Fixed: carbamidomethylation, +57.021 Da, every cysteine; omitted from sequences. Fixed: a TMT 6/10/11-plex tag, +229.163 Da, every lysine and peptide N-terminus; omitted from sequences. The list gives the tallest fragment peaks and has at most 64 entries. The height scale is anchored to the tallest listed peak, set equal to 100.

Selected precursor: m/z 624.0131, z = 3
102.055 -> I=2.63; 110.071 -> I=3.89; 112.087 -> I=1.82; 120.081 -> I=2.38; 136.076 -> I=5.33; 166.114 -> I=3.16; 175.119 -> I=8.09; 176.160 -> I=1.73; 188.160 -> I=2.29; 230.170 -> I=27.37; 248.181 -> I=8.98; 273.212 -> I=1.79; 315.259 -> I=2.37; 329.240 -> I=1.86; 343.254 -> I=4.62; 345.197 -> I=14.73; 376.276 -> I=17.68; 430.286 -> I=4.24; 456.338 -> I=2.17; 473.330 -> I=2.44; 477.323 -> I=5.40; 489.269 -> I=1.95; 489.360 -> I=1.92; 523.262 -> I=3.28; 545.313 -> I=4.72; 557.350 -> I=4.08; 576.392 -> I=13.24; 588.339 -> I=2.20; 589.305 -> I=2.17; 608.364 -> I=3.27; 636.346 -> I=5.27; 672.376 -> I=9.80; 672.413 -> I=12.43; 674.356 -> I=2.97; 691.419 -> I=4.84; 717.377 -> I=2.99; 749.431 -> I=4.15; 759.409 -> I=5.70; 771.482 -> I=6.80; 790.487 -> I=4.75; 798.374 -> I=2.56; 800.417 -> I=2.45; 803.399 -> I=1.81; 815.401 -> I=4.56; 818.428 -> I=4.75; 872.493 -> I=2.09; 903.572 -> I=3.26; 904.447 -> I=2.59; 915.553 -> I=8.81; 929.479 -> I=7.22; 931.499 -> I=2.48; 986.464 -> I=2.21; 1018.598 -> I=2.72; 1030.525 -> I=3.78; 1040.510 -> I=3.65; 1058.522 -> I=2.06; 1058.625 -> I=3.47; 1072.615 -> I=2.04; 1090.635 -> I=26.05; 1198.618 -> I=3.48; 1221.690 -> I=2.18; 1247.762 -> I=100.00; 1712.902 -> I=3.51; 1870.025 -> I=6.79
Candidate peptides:
- IITDVIGNPEEERR (probable)
PTMs: only the fixed ones
Elemental formula: C77[13C]4H137N22[15N]O27
Theoretical neutral mass: 1869.0159 Da
Intensity explained: 22%
Measured neutral mass: 1869.017 Da
Order not shown by the fragments: T3-D4, G7-N8, P9-E10
Annotated peaks: immonium E (102.055); immonium R-NH3 (112.087); y2(2+) (166.114); y1 (175.119); intact tag (230.170); a1 (315.259); b1 (343.254); b2 (456.338); y4 (589.305); b4 (672.413); b5 (771.482); y6-NH3 (798.374); y6 (815.401); y8 (986.464); y10 (1198.618); precursor (1870.025)

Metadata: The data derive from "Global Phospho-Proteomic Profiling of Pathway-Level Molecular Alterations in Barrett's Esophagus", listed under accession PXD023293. Species of origin: Homo sapiens. Recorded for this sample: material: esophageal biopsy; multiplexed: Barrett's esophagus, paired adjacent normal and non-Barrett's control biopsies. The proteins underwent trypsin digestion. The instrument used was Q Exactive HF-X. Processing: isotope clusters collapsed and converted to charge 1; other peaks left as measured.